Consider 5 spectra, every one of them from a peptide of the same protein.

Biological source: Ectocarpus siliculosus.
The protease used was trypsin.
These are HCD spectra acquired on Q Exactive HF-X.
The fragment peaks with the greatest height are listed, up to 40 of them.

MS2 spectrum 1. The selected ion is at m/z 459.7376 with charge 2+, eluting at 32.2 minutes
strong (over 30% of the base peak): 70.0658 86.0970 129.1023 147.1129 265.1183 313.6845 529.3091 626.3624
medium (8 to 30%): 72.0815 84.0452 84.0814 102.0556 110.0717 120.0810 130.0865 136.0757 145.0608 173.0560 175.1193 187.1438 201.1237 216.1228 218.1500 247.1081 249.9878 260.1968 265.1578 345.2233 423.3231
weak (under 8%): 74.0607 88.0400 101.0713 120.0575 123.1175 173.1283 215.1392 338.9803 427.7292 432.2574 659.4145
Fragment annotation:
y1: 175.1193
y3: 345.2233
y4: 432.2574
y5: 529.3091
y5++: 265.1578
y6: 626.3624
y6++: 313.6845
a1: 102.0556
a2: 265.1183
internal-SG: 145.0608
immonium P: 70.0658
immonium E-H2O: 84.0452
immonium L/I: 86.0970
immonium Y: 136.0757
Top candidate: EYPPSGIR 99%

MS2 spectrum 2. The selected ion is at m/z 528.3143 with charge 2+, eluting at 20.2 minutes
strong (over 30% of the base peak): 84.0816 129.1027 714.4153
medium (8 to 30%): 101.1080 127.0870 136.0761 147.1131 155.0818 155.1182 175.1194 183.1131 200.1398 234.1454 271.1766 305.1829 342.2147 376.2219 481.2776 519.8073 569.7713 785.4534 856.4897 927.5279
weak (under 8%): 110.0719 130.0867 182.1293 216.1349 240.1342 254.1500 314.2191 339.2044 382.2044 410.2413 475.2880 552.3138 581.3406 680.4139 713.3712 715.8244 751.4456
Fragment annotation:
y1: 147.1131
y2: 234.1454
y3: 305.1829
y4: 376.2219
y5: 475.2880
y8: 714.4153
y9: 785.4534
y10: 856.4897
y11: 927.5279
b2: 200.1398
b3: 271.1766
b4: 342.2147
b7: 581.3406
b8: 680.4139
b9: 751.4456
y1-H2O: 129.1027
y1-NH3: 130.0867
y2-H2O: 216.1349
b2-H2O: 182.1293
b2-NH3: 183.1131
b3-NH3: 254.1500
a1: 101.1080
a4: 314.2191
p-NH3++: 519.8073
internal-AAP: 240.1342
internal-PAAV: 339.2044
internal-PAAVA: 410.2413
internal-PAAVAA: 481.2776
immonium K-NH3: 84.0816
Top candidate: KAAAPAAVAASK 99%

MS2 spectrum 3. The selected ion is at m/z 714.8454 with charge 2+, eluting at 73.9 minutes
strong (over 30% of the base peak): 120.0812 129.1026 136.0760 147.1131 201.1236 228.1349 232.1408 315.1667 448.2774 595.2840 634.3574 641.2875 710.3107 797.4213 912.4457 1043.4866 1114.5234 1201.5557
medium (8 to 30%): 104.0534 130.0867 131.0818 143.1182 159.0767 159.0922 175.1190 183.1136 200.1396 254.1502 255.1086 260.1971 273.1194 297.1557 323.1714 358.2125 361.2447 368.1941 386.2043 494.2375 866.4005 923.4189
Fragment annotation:
y1: 147.1131
y2: 260.1971
y3: 361.2447
y4: 448.2774
y5: 634.3574
y6: 797.4213
y7: 912.4457
y8: 1043.4866
y9: 1114.5234
y10: 1201.5557
b3: 228.1349
b4: 315.1667
b5: 386.2043
y1-H2O: 129.1026
y1-NH3: 130.0867
b4-H2O: 297.1557
b5-H2O: 368.1941
a3: 200.1396
internal-SA-CO: 131.0818
internal-SA: 159.0767
internal-IS-H2O: 183.1136
internal-IS: 201.1236
immonium M: 104.0534
immonium Y: 136.0760
immonium W: 159.0922
Top candidate: GGISAMDYWSTLK 99%

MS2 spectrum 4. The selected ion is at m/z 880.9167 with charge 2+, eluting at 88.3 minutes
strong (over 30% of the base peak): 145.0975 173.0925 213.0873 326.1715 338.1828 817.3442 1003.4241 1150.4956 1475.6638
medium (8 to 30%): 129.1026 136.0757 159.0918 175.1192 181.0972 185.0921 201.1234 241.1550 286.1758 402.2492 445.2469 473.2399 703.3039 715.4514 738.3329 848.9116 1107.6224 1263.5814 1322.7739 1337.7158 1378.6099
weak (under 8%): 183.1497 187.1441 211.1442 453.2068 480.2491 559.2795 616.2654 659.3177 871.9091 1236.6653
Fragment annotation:
y1: 175.1192
y2: 338.1828
y3: 453.2068
y4: 616.2654
y5: 703.3039
y6: 817.3442
y7: 1003.4241
y8: 1150.4956
y9: 1263.5814
y10: 1378.6099
y11: 1475.6638
y11++: 738.3329
b2: 173.0925
b3: 286.1758
b5-H2O: 480.2491
a2: 145.0975
p-H2O++: 871.9091
internal-LP-CO: 183.1497
internal-PD-CO: 185.0921
internal-LP: 211.1442
internal-PD: 213.0873
internal-LPD: 326.1715
internal-PDLF: 473.2399
internal-PDLFW: 659.3177
immonium Y: 136.0757
immonium W: 159.0918
Top candidate: TALPDLFWNSYDYR 99%

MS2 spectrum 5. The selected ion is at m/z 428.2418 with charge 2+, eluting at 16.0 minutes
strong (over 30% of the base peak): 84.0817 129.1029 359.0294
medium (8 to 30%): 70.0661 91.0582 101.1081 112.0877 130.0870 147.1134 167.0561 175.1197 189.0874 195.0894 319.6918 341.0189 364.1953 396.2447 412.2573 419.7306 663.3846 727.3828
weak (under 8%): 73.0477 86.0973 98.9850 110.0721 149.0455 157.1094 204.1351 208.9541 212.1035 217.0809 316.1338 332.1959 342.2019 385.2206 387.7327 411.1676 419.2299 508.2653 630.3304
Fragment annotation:
y1: 147.1134
y4: 412.2573
y6: 630.3304
y7: 727.3828
y7++: 364.1953
y1-H2O: 129.1029
y1-NH3: 130.0870
y7-CH4SO: 663.3846
y7-CH4SO++: 332.1959
a1: 101.1081
p-CH4SO++: 396.2447
p-NH3++: 419.7306
internal-PAM(+15.99): 316.1338
immonium P: 70.0661
immonium K-NH3: 84.0817
Top candidate: KPAM(+15.99)PPAK 99%

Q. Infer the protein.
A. Uncharacterized protein (Esi_0231_0015, D7FSC2).

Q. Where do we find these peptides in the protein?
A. TALPDLFWNSYDYR (74-87), EYPPSGIR (116-123), KPAMPPAK (474-481), KAAAPAAVAASK (509-520), GGISAMDYWSTLK (646-658).

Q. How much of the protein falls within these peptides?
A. Coverage 8% (55/693 residues).